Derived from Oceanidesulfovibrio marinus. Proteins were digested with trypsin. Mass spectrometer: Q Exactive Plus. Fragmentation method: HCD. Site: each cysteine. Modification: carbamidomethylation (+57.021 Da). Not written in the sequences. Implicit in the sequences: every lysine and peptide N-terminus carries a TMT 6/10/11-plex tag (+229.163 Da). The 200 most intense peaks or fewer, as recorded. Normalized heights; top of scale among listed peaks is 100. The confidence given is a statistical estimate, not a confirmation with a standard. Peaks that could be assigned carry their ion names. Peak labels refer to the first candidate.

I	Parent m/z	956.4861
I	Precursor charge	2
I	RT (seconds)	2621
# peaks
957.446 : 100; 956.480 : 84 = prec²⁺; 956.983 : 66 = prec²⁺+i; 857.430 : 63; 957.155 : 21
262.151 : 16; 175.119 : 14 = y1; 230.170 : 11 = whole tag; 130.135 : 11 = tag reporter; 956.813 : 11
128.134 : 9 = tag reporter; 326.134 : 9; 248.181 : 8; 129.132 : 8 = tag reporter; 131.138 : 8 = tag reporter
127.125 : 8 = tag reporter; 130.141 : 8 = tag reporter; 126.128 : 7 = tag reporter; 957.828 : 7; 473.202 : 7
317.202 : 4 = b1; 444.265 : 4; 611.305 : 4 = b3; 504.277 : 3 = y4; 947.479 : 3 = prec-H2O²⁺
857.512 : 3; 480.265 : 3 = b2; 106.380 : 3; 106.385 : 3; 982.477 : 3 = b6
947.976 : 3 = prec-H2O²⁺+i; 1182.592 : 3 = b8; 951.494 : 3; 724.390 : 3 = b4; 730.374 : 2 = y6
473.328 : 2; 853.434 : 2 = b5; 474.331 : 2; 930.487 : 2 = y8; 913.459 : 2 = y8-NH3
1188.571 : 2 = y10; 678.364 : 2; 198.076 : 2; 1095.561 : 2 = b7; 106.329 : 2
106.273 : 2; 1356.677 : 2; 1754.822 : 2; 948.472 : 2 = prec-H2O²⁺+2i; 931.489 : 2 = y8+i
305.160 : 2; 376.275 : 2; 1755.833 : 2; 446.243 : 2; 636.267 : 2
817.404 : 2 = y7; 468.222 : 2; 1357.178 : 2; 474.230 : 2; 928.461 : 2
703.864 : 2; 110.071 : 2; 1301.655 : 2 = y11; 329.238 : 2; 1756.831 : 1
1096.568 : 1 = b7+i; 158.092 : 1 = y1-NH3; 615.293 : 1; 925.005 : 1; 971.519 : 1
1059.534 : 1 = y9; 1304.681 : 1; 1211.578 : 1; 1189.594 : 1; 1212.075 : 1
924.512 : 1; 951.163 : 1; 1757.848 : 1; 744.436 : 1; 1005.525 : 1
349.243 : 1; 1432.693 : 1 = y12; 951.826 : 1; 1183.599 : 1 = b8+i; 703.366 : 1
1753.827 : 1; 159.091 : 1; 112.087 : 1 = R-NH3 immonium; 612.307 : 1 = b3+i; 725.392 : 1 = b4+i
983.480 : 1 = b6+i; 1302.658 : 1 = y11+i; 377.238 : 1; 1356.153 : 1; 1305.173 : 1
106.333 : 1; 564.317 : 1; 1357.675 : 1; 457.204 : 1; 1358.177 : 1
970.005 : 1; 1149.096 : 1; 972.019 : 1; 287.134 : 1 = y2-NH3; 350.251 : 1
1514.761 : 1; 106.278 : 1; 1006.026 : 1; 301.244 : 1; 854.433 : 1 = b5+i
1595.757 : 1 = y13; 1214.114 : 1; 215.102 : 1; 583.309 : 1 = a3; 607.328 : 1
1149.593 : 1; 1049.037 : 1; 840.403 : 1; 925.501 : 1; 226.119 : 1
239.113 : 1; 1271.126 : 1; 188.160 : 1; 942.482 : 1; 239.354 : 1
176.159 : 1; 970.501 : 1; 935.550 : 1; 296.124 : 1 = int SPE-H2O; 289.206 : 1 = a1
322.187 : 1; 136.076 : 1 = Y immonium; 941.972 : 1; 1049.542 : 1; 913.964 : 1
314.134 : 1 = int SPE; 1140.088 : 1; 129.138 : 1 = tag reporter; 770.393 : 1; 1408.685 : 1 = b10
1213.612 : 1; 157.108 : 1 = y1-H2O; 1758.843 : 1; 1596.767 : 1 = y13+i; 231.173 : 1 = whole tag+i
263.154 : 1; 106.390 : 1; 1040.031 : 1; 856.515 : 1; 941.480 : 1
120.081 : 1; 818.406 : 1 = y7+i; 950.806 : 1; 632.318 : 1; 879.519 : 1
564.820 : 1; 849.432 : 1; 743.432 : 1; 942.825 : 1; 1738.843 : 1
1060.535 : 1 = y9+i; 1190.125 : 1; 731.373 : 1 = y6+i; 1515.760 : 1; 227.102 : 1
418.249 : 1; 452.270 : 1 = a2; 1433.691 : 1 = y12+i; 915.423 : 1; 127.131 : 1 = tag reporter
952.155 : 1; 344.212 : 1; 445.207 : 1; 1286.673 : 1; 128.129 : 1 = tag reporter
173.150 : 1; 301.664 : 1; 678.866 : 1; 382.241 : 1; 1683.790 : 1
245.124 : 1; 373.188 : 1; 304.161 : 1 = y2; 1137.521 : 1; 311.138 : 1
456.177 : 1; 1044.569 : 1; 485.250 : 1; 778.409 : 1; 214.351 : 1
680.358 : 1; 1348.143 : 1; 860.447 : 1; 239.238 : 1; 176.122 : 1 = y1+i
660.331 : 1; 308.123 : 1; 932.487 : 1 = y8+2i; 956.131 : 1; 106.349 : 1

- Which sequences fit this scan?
  1) SYMIEELSPESIER (0.99)

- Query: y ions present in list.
  y1, y2, y4, y6, y7, y8, y9, y10, y11, y12 and y13.

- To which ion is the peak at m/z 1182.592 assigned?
  Peak m/z 1182.592 -> b8: the first 8 residues (SYMIEELS), charge 1+.

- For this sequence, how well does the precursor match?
  Compared with the calculated m/z (956.4822), the error amounts to +4.1 ppm.

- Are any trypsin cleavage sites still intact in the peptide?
  Zero missed sites.